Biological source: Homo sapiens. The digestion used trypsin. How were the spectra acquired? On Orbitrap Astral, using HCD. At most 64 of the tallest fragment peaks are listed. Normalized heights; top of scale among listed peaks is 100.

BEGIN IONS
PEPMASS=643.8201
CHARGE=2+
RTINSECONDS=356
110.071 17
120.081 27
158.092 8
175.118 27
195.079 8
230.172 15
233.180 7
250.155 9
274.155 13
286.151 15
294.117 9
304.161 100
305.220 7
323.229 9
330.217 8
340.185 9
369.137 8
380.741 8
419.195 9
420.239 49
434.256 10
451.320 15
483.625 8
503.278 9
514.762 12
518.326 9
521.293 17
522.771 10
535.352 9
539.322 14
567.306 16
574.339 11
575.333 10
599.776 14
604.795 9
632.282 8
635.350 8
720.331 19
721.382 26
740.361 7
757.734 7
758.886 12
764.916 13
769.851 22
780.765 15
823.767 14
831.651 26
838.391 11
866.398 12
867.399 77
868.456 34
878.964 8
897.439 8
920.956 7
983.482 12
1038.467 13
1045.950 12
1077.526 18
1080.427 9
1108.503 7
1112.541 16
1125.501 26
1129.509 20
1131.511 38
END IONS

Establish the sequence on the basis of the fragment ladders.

For the precursor at m/z 643.8201 in charge state 2+, the neutral mass is 1285.626 Da.

Start at 19.018 (water plus a proton) and follow the y series from the C-terminus:
y1 175.118: +156.100 = R
y2 304.161: +129.043 = E
y3 419.195: +115.034 = D
y? 720.331: +301.136 = an open gap
y? 867.399: +147.068 = F
The whole peptide (MH+) lies 419.23 above the last y ion, matching D with the terminal +304.21

From the N-terminus, the b series, with one proton (1.007) as its origin:
b1 420.239: +419.232 = D with the terminal +304.21
b2 567.306: +147.067 = F
b4 721.382: +154.076 = a gap consistent with G + P
b5 868.456: +147.074 = F
b6 983.482: +115.026 = D
b7 1112.541: +129.059 = E
Between the last b ion and the whole peptide (MH+ - H2O): 156.08 = R

Reading, N- to C-terminus: [TMTpro]-DF[gap 154.076]FDER (unresolved stretches are given as masses).

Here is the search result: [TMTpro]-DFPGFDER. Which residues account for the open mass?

The gap of 154.076 is PG, calculated 154.074.
The whole peptide comes to 1285.626 Da, against 1285.626 measured.

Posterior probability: 98%
Peak annotations: {"y1": 175.118, "y2": 304.161, "y3": 419.195, "y6": 720.331, "y7": 867.399, "b1": 420.239, "b2": 567.306, "b4": 721.382, "b5": 868.456, "b6": 983.482, "b7": 1112.541, "y1-NH3": 158.092, "y2-H2O": 286.151, "a2": 539.322, "immonium F": 120.081}